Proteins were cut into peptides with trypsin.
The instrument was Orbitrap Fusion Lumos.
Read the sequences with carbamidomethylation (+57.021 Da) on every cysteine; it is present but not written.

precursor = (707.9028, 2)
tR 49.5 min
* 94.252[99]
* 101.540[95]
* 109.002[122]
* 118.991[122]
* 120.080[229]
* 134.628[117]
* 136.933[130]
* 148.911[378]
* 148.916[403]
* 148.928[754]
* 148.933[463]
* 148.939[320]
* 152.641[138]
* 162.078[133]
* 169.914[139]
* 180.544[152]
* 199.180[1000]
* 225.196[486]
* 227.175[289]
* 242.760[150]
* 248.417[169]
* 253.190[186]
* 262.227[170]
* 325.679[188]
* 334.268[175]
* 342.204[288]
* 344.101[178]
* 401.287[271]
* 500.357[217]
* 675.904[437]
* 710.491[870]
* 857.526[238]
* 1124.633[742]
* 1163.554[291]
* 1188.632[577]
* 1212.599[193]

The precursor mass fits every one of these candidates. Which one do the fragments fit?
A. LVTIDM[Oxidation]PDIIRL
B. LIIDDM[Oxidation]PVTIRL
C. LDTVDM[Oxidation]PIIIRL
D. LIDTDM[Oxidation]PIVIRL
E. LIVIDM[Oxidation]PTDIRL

LIDTDM[Oxidation]PIVIRL, candidate D.

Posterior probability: 99%
Annotation: 199.18 a2 | 227.18 b2 | 342.20 b3 | 401.29 y3 | 500.36 y4 | 675.90 precursor-CH4SO(2+) | 710.49 y6 | 857.53 y7 | 1124.63 y10-CH4SO | 1188.63 y10